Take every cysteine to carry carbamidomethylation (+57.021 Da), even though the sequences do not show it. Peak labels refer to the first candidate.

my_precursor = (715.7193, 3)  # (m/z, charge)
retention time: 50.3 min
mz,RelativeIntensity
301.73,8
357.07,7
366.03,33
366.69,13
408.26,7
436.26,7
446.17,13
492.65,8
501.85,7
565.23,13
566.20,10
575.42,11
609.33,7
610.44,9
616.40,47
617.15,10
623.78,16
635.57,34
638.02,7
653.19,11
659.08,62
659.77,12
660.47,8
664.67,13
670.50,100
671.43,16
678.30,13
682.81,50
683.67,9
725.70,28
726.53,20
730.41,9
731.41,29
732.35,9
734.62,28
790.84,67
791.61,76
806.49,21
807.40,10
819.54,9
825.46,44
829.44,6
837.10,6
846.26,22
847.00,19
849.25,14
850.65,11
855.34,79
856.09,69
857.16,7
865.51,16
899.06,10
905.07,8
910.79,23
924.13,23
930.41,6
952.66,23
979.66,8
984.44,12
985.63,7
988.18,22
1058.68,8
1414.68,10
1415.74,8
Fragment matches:
ion	m/z
y(4)	446.17
y(5)++ +R	301.73
y(6) +Q[Deamidated]	731.41
y(7) +D	846.26
y(9) +IV	1058.68
y(12)++ +PLA	670.50
y(13)++ +Q	734.62
y(14)++ +L	790.84
y(15)++ +E	855.34
y(16)++ +H	924.13
y(16)+++	616.40
y(17)++ +G	952.66
y(17)+++	635.57
y(18)++ +A	988.18
y(18)+++	659.08
y(19)+++ +A	682.81
b(5)	436.26
b(7) +EL	678.30
b(8) +Q	806.49
b(14)	1414.68
b(16)++ +Q[Deamidated]R	850.65
b(17)++ +P	899.06
y(7)-NH3	829.44
b(7)-H2O	660.47
a(5)	408.26
b(6) or y(10)++	565.23
y(6) iso1	732.35
b(8) iso1	807.40
b(14) iso1	1415.74
Call: VAAGHELQPLAIVDQ[Deamidated]RPSSR - confident, 98%
Mods: deamidation on Q15 | Molecular formula: C92H153N29O30 | Precursor mass error: +1.1 ppm | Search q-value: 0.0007 | Stretches of unproven order: P9-A11, I12-V13, S18-R20

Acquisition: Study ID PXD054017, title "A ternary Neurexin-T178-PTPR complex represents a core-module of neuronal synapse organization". The study covers Mus musculus and Rattus norvegicus. Conditions of this sample: material: brain membrane fraction; treatment: affinity purification with anti-NXPH3; method: Orbitrap Elite, CID top10. The peptides result from digestion with trypsin. How were the ions fragmented? By CID. Low-resolution MS/MS; allow 0.5 m/z on fragment masses.